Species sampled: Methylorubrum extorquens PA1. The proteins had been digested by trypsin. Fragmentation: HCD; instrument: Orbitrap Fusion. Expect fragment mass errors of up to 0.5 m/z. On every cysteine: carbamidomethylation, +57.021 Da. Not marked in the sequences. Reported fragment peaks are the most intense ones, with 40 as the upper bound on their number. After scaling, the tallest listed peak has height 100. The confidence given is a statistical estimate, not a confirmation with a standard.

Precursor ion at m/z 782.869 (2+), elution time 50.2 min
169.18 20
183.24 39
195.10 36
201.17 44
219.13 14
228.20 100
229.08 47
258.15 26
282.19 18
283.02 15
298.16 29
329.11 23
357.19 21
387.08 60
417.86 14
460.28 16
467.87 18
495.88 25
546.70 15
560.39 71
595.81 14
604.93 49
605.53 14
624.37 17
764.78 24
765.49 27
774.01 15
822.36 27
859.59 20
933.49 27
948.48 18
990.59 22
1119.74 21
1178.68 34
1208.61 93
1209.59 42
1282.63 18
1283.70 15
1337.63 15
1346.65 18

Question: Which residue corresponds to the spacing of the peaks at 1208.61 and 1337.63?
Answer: The match is glutamate (E): gap 129.02, residue mass 129.04.

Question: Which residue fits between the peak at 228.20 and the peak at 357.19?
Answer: Delta = 128.99; match: glutamate (E) (residue mass 129.04).

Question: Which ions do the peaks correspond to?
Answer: 219.13 y2 | 387.08 y4 | 948.48 y8 | 1208.61 y10 | 604.93 y10^2+ | 1337.63 y11 | 228.20 b3 | 357.19 b4 | 1178.68 b10 | 1346.65 b12 | 201.17 y2-H2O | 595.81 y10-H2O^2+ | 329.11 a4 | 774.01 p-H2O^2+ | 1209.59 y10 M+1

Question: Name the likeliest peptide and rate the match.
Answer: GAVEPYFREEPAEA 99%

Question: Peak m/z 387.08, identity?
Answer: Ion: y4. m/z: 387.08. Corresponds to the last 4 residues (PAEA), charge 1+.

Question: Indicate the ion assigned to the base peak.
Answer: m/z 228.20 corresponds to b3, i.e. the first 3 residues (GAV), charge 1+.

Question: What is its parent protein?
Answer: DUF3297 family protein (BK022_07320, A0A1S1P7L2), residues 70 to 83.